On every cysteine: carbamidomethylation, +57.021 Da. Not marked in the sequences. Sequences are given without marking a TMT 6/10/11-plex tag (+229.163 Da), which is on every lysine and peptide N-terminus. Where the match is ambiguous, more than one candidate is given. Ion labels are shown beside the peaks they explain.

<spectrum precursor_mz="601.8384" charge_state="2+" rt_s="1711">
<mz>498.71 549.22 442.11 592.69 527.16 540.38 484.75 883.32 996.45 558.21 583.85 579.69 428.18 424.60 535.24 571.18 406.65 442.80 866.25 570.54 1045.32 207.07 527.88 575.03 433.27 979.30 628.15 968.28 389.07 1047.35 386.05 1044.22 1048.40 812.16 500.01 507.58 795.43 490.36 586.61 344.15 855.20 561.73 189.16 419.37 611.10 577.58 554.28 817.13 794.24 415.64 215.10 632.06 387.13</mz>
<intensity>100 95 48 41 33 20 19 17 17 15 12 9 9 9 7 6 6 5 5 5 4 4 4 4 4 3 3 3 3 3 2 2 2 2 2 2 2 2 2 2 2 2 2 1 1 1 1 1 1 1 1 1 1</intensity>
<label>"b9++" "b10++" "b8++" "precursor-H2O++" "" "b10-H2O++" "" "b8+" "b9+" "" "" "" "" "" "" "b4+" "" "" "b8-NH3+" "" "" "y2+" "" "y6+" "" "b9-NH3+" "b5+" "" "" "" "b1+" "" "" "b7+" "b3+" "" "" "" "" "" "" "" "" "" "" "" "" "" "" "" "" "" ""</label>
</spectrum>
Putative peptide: RGGAGPSAITS - 99%
Mods: only the fixed ones; Formula: C47[13C]4H88N15[15N]O17; Theoretical neutral mass: 1201.6618 Da; Backbone bonds with an ion: 8 of 10; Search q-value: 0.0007; Protein: Phospholipid scramblase 3 (Plscr3, Q9JIZ9); Location: 286-296; Precursor neutral mass: 1201.662 Da

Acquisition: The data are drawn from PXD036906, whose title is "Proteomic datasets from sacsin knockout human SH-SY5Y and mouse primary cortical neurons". Source species: Mus musculus. Protease for the digest: trypsin. These are CID spectra. The fragment scans are low resolution (about ±0.5 m/z).